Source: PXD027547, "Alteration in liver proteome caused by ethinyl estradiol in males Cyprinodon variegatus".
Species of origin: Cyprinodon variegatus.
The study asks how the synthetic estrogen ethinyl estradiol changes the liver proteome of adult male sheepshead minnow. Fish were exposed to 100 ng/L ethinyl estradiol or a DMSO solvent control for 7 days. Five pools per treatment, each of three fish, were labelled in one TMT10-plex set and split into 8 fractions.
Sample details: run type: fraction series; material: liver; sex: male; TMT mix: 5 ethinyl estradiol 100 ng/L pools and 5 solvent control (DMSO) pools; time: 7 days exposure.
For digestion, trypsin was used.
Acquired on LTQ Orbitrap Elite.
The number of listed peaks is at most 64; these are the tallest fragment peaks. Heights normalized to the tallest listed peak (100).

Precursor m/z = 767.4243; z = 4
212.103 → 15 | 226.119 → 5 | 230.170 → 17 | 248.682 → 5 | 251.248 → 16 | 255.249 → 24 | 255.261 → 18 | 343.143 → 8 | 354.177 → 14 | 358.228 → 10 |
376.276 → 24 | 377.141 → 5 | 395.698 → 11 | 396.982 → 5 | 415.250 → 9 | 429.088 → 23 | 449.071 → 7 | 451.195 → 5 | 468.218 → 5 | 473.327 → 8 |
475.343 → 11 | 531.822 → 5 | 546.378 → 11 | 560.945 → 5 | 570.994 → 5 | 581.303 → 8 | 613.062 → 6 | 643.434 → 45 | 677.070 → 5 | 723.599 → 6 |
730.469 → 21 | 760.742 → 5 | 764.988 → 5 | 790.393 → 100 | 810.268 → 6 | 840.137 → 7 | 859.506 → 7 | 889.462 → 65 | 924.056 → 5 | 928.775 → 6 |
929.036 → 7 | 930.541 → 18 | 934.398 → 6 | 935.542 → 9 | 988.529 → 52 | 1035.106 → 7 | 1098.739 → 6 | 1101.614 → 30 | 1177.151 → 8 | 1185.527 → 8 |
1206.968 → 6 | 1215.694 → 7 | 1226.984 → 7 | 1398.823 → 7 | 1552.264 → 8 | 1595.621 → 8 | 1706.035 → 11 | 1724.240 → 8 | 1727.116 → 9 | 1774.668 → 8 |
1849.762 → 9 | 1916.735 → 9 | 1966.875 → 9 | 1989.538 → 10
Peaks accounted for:
- 212.103: int. PGG
- 226.119: int. PGA
- 230.170: whole tag
- 343.143: int. PGGM
- 354.177: int. PGAQ
- 358.228: b1
- 376.276: y1
- 415.250: b2
- 468.218: int. PGAQN
- 475.343: y2
- 546.378: y3
- 581.303: int. PGAQNL
- 643.434: y4
- 730.469: y5
- 790.393: b5
- 859.506: y6
- 889.462: b6
- 930.541: y7
- 988.529: b7
- 1101.614: b8
Top candidate: (tmt)-QGPYDVVLLPGGMPGAQNLAESPAVK(tmt)
Confidence in the match: 99%
Not ruled out: n/a
Mods: a TMT 6/10/11-plex tag on the N-terminus and a TMT 6/10/11-plex tag on K26
Elemental formula: C132[13C]8H226N32[15N]2O40S
Monoisotopic mass: 3065.6625 Da
Matched intensity: 57%
Protein: protein deglycase (A0A3Q2CVU6)
Position in protein: 64-89
Protein's organism: Cyprinodon variegatus
Measured neutral mass: 3065.668 Da